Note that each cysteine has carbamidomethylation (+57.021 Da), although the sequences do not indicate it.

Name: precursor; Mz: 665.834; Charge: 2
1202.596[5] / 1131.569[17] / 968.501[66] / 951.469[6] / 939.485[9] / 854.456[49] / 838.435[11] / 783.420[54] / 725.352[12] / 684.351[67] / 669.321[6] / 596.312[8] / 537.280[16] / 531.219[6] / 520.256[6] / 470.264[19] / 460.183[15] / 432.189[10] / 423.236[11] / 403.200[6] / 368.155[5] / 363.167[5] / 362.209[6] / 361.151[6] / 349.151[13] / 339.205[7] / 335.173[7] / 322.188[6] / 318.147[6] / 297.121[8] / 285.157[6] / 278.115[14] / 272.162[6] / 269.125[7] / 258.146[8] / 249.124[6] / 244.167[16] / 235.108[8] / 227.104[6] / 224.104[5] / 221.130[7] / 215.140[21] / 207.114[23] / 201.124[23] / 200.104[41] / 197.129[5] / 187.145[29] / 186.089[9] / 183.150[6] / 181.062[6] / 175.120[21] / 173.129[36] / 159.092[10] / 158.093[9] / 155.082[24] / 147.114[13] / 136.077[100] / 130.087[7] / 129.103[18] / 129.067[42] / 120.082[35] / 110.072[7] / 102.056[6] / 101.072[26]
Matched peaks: y1 +R = 175.12, y2 +F = 322.19, y3 +T = 423.24, y4 +N = 537.28, y5 +F = 684.35, y6 +V = 783.42, y7 +A = 854.46, y8 +N = 968.50, y9 +Y = 1131.57, y10 +A = 1202.60, b2 +GA = 129.07, b3 +A = 200.10, b4 +Y = 363.17, y1-NH3 = 158.09, y4-NH3 = 520.26, y8-NH3 = 951.47, b5-NH3 = 460.18, b6-NH3 = 531.22, a2 = 101.07, a4 = 335.17, internal NA = 186.09, internal AY-CO = 207.11, internal TF-CO = 221.13, internal AY = 235.11, internal TF = 249.12, internal YN = 278.12, internal NAV = 285.16, internal AYN = 349.15, immonium F = 120.08, immonium Y = 136.08
Likeliest peptide: GAAYNAVFNTFR
Assignment confidence: 0.99
Other contenders: none
Molecular formula: C61H87N17O17
Calculated mass: 1329.6466 Da
Explained intensity: 65%
Precursor neutral mass: 1329.653 Da
Probably mixed in: TVAPLQESNITLESSFQK, 3+, precursor 664.68. Ions: y1 = 147.11, b2 = 201.12, b3 = 272.16, y5 = 596.31, y6 = 725.35, y7 = 838.44, y8 = 939.49

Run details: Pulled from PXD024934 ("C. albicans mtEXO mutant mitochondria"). The biological material was derived from Candida albicans. Recorded for this sample: material: isolated mitochondria; extract: FASP trypsin digest. The protease used was trypsin. Fragmentation by HCD; spectra measured on LTQ Orbitrap Elite.